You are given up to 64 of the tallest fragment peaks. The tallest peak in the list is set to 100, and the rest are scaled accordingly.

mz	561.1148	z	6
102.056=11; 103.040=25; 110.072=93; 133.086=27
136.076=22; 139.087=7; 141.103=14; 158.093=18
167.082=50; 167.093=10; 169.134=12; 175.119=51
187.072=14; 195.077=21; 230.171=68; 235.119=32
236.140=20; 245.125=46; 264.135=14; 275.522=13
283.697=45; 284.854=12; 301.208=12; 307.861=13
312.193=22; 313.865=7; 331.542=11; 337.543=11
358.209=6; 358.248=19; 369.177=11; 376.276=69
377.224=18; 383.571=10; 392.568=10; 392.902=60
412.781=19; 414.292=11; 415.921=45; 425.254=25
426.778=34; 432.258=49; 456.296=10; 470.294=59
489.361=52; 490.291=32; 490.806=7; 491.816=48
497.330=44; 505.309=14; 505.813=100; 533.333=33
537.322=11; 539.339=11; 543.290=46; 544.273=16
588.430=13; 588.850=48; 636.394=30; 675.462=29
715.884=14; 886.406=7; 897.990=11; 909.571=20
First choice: [TMT6plex]-QK[TMT6plex]HSAPS[Phospho]PPVS[Phospho]VGS[Phospho]EEHPHSVLK[TMT6plex]
Est. probability: 95%
Mods: a TMT 6/10/11-plex tag on the N-terminus, a TMT 6/10/11-plex tag on K2, phosphorylation on S7, phosphorylation on S11, phosphorylation on S14 and a TMT 6/10/11-plex tag on K23
Monoisotopic mass: 3360.6279 Da
Intensity explained: 39%
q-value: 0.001
Source protein: Purine-rich element-binding protein gamma (Purg, Q8R4E6)
Protein's organism: Mus musculus
Residues the ladder does not order: Q1-K2, P6-E15, E16-H17, P18-H19
Labelled peaks:
102.056=11 = imm E; 103.040=25 = ?; 110.072=93 = imm H; 133.086=27 = ?
136.076=22 = ?; 139.087=7 = ?; 141.103=14 = ?; 158.093=18 = ?
167.082=50 = ?; 167.093=10 = ?; 169.134=12 = ?; 175.119=51 = ?
187.072=14 = ?; 195.077=21 = ?; 230.171=68 = cleaved tag; 235.119=32 = ?
236.140=20 = ?; 245.125=46 = ?; 264.135=14 = ?; 275.522=13 = ?
283.697=45 = ?; 284.854=12 = b3+++; 301.208=12 = ?; 307.861=13 = ?
312.193=22 = ?; 313.865=7 = b4+++; 331.542=11 = ?; 337.543=11 = b5+++
358.209=6 = ?; 358.248=19 = b2++; 369.177=11 = ?; 376.276=69 = y1+
377.224=18 = ?; 383.571=10 = ?; 392.568=10 = y8+++; 392.902=60 = ?
412.781=19 = ?; 414.292=11 = ?; 415.921=45 = ?; 425.254=25 = ?
426.778=34 = b3++; 432.258=49 = ?; 456.296=10 = ?; 470.294=59 = b4++
489.361=52 = y2+; 490.291=32 = ?; 490.806=7 = ?; 491.816=48 = ?
497.330=44 = ?; 505.309=14 = ?; 505.813=100 = b5++; 533.333=33 = ?
537.322=11 = ?; 539.339=11 = ?; 543.290=46 = ?; 544.273=16 = ?
588.430=13 = y3+; 588.850=48 = b7-H3PO4++; 636.394=30 = ?; 675.462=29 = y4+
715.884=14 = y11-H3PO4++; 886.406=7 = ?; 897.990=11 = ?; 909.571=20 = y6+

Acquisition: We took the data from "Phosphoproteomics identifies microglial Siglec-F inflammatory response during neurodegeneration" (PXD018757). This one is from Mus musculus. Sample conditions: method: TMT labelled, phosphopeptide enrichment, LC-MS/MS. enzyme=trypsin. The fragmentation method was HCD.